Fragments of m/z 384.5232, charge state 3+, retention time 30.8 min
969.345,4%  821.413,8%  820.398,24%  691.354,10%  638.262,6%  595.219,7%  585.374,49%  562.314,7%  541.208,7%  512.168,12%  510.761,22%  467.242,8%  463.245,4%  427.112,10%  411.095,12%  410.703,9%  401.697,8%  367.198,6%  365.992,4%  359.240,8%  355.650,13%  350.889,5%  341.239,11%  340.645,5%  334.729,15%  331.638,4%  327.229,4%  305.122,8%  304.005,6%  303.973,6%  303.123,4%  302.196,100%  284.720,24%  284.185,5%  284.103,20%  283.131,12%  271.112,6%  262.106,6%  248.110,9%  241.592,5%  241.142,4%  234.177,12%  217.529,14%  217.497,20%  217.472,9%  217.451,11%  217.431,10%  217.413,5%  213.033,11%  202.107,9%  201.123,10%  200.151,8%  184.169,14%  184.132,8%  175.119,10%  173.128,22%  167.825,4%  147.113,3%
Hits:
#1 MSIEEVC[Carbamidomethyl]RK, 0.90
Modified residues: carbamidomethylation on C7 | Error: +0.3 ppm | Share of listed intensity explained: 14% | Bonds covered: 7 of 8 | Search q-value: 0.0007 | Protein match: Sodium/potassium-transporting ATPase subunit alpha (atp1a3a, Q6P271) | Position in protein: 46-54 | Organism: Danio rerio | Precursor neutral mass: 1150.548 Da | Order not shown by the fragments: C7-R8
Annotated peaks:
147.11: y1
401.70: y6-H2O^2+
410.70: y6^2+
463.25: y3
467.24: y7^2+
510.76: y8^2+
562.31: y4
691.35: y5
820.40: y6

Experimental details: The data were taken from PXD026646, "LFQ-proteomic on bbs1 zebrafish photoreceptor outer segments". The sample material stems from Danio rerio. The sample: material: photoreceptor outer segments (retina); genotype: wild type sibling; time: adult, 5 months; extract: sucrose gradient enriched outer segments. Peptides were produced with trypsin as the protease. The mass spectrometer used was Q Exactive HF, with HCD as the fragmentation method.